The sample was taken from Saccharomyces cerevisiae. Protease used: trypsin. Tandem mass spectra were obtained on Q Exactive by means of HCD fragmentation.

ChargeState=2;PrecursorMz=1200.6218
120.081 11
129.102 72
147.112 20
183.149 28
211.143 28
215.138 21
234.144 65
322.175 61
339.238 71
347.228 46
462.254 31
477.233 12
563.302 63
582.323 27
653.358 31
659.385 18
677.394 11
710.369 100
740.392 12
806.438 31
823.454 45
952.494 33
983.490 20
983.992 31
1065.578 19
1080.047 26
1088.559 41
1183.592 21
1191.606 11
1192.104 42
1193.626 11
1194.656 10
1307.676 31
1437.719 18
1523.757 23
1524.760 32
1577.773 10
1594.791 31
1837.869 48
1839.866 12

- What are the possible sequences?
  #1 (-17.03)-QIPLKNEASENQLEIFTDISK (confidence 99%)

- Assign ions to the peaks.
    710.369 y6
  129.102 y1-H2O
  339.238 int(PLK)
  234.144 y2
  563.302 y5
  322.175 b3
  1837.869 y16
  347.228 y3
  823.454 y7
  1192.104 precursor-NH3++
  1088.559 y19++
  952.494 y8
  1524.760 y13 M+1
  653.358 int(PLKNEA)
  806.438 b7
  1307.676 y11
  983.992 y17++ M+1
  462.254 y4
  1594.791 y14
  183.149 int(IP-CO)
  211.143 int(IP)
  582.323 int(PLKNE)
  1080.047 y19-NH3++
  1523.757 y13
  983.490 y17++
  147.112 y1
  1065.578 y9
  659.385 b6-H2O
  477.233 int(IFTD)
  1193.626 y10
  120.081 F immonium
  677.394 b6
  1191.606 precursor-H2O++
  1577.773 b14